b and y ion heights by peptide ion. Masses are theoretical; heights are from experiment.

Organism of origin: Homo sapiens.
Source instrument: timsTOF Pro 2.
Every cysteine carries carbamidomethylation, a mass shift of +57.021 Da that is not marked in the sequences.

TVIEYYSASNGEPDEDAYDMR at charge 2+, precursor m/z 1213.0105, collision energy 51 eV
306.159 | 0.62 [y2]
314.207 | 0.67 [b3]
443.250 | 0.75 [b4]
584.250 | 0.53 [y4]
606.313 | 0.95 [b5]
655.287 | 0.33 [y5]
769.377 | 0.58 [b6]
770.314 | 0.67 [y6]
856.409 | 1.00 [b7]
899.356 | 0.68 [y7]
927.446 | 0.63 [b8]
1111.436 | 0.53 [y9]
1128.521 | 0.69 [b10]
1185.542 | 0.66 [b11]
1240.479 | 0.47 [y10]
1297.500 | 0.47 [y11]
1314.585 | 0.29 [b12]
1498.575 | 0.47 [y13]
1656.644 | 0.38 [y15]

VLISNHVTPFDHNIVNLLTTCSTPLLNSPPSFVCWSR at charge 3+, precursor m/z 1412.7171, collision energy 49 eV
448.230 | 0.43 [y3]
568.271 | 0.70 [y9^2+]
737.875 | 1.00 [b13^2+]
843.952 | 0.97 [b15^2+]
864.494 | 0.28 [b8]
1135.535 | 0.50 [y9]
1336.610 | 0.71 [y11]

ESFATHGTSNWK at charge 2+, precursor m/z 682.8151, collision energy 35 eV
635.315 | 0.15 [y5]
692.336 | 0.59 [y6]
829.395 | 1.00 [y7]
831.363 | 0.44 [b8]
930.443 | 0.36 [y8]
1032.438 | 0.42 [b10]